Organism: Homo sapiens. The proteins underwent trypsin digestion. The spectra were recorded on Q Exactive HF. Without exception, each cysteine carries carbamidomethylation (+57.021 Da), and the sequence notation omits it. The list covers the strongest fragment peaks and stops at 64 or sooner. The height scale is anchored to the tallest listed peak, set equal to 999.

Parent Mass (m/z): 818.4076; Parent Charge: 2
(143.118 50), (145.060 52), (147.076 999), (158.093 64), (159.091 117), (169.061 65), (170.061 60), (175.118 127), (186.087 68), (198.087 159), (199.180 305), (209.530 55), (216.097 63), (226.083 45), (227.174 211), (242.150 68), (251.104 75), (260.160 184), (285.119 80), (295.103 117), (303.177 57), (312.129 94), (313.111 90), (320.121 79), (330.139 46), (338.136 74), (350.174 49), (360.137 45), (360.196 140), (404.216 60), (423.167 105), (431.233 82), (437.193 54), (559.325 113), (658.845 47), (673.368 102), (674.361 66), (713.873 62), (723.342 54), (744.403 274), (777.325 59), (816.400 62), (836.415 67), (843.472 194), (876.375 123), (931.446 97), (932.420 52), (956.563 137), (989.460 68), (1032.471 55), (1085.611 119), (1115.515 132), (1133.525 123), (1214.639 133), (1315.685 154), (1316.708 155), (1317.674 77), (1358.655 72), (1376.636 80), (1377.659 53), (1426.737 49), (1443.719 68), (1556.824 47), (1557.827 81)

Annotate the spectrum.
y1 = 147.076, y2 = 260.160, y4 = 404.216, y11 = 1115.515, b2 = 227.174, b7 = 816.400, b8 = 931.446, b9 = 1032.471, b10 = 1133.525, b13 = 1376.636, y2-H2O = 242.150, b13-H2O = 1358.655, a2 = 199.180

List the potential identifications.
LIMYSAHDTTVSGLQ
Reliability: almost certain, 99%

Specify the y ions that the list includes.
y1, y2, y4 and y11.